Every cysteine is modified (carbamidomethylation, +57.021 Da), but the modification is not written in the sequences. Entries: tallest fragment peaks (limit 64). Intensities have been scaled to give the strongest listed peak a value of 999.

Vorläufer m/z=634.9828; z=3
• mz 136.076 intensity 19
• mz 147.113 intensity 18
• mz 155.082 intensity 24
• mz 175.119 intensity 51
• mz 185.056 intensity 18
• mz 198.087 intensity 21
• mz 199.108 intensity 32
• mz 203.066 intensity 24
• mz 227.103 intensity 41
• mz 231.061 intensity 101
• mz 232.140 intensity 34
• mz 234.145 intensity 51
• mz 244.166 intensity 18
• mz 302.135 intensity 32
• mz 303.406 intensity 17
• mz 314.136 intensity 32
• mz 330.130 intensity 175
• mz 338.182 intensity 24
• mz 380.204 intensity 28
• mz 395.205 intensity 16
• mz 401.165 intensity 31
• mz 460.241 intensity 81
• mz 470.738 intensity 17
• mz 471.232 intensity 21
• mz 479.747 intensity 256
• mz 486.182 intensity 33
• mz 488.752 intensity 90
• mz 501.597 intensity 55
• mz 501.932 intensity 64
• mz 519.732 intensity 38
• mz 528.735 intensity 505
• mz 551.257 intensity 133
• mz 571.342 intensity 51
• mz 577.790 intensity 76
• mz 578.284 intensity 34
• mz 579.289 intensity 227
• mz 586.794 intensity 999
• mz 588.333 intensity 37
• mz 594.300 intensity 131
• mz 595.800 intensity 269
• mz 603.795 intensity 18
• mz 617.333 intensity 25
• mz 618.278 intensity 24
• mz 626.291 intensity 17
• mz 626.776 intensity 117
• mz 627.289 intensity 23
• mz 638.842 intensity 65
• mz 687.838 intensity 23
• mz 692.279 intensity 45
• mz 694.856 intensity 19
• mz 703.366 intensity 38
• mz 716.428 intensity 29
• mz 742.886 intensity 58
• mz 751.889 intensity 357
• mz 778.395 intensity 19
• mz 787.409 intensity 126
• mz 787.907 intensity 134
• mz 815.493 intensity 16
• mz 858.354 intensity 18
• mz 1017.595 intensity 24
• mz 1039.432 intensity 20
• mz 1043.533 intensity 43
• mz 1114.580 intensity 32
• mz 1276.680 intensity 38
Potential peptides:
1) DDVAPESGDTTVKKPESK | 99%
PTMs: none; Formula: C79H131N21O33; Calculated monoisotopic mass: 1901.9218 Da; Precursor mass error: +2.5 ppm; Cleavages seen: 12 of 17; Protein: Ribosomal L1 domain-containing protein 1 (RSL1D1, O76021); Taxon: Homo sapiens; Stretches of unproven order: S7-D9, P15-E16
Assigned peaks:
* 147.113 = y1
* 203.066 = a2
* 231.061 = b2
* 234.145 = y2
* 302.135 = a3
* 314.136 = int(PES)
* 330.130 = b3
* 401.165 = b4
* 460.241 = y4
* 486.182 = int(PESGD)
* 588.333 = y5
* 638.842 = y12++
* 694.856 = y13-NH3++
* 703.366 = y13++
* 716.428 = y6
* 742.886 = y14-H2O++
* 751.889 = y14++
* 778.395 = y15-H2O++
* 787.409 = y15++
* 787.907 = y15++ M+1
* 815.493 = y7
* 1017.595 = y9
* 1276.680 = y12

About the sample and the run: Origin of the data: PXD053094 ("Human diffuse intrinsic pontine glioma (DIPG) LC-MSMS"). Species: Homo sapiens. The proteins had been digested by trypsin. Spectra were recorded on Q Exactive HF using HCD fragmentation.